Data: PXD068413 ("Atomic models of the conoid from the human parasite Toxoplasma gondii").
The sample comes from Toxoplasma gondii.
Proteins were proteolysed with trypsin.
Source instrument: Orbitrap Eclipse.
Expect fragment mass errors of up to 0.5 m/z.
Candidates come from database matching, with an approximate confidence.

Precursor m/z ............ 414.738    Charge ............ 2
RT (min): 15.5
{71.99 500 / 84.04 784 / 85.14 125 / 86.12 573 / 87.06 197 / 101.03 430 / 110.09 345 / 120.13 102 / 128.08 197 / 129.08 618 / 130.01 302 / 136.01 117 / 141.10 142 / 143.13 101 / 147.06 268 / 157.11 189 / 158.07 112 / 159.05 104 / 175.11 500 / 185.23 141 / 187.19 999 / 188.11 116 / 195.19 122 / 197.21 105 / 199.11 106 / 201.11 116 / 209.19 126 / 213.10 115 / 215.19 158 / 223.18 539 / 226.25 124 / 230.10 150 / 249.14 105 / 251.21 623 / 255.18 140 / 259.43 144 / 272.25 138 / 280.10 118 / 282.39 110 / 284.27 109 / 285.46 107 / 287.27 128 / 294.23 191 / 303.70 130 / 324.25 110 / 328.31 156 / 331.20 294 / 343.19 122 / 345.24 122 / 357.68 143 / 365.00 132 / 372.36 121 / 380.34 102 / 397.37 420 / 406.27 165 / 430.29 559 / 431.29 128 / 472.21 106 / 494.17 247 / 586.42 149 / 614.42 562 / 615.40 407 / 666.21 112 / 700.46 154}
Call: GANGVVGVR
Confidence in the match: 95%
Could also be: nothing close
Mods: none
Chemical formula: C34H61N13O11
Matched intensity: 25%
Bonds covered: 5 of 8
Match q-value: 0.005
Protein: DUF74 family protein, putative (TGME49_211300, A0A125YY70)
Position in protein: 339-347
Organism: Toxoplasma gondii
Order taken from the database: G1-A2, G4-V5, G7-V8
Peak annotations:
129.08: b2
430.29: y4
175.11: y1
71.99: imm(V)
101.03: a2
331.20: y3
157.11: y1-H2O
215.19: a3
700.46: y7
586.42: y6
431.29: y4 iso1